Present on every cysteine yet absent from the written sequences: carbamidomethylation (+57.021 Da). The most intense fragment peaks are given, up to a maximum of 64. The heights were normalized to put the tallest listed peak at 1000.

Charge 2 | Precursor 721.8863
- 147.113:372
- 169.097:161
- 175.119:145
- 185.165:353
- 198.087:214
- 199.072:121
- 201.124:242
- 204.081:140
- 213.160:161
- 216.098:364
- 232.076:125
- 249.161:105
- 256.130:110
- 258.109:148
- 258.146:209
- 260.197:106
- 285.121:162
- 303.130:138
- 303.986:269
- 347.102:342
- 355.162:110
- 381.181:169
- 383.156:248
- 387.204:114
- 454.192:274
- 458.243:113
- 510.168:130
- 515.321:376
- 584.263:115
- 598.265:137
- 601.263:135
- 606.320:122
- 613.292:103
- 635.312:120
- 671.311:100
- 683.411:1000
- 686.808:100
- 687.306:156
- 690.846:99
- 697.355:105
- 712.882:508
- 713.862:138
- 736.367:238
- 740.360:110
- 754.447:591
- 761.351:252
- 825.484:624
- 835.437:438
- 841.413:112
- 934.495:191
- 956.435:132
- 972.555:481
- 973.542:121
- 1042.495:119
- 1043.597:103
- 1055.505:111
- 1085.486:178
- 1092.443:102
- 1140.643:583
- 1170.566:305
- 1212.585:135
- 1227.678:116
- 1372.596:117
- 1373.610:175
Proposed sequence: QSSPAFAAPAPASLK
Estimated probability: 0.99
Mods: none; Mass error: +1.1 ppm; Share of listed intensity explained: 53%; Bonds covered: 10 of 14; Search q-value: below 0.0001
Annotation:
147.11: y1+
260.20: y2+
515.32: y5+
683.41: y7+
754.45: y8+
825.48: y9+
972.56: y10+
1043.60: y11+
1140.64: y12+
1227.68: y13+
216.10: b2+
303.13: b3+
198.09: b2-H2O+
199.07: b2-NH3+
285.12: b3-H2O+
383.16: b4-NH3+
454.19: b5-NH3+
601.26: b6-NH3+
671.31: b7-H2O+
712.88: parent-H2O++
169.10: int PA
201.12: int SL
256.13: int SPA
387.20: int PAFA
458.24: int PAFAA
Further peaks fit a co-eluting peptide: CADYVVTGSWSAK/2 at m/z 722.33, with b2+ 232.08, b3+ 347.10, b4+ 510.17, y6+ 635.31, y7+ 736.37, y8+ 835.44, y9+ 934.50, y11+ 1212.59

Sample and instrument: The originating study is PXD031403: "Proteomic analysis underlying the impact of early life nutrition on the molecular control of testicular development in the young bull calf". Organism(s): Bos taurus. The sample: material: testes parenchyma. Proteins were digested with trypsin. Instrument and fragmentation method: Q Exactive, HCD.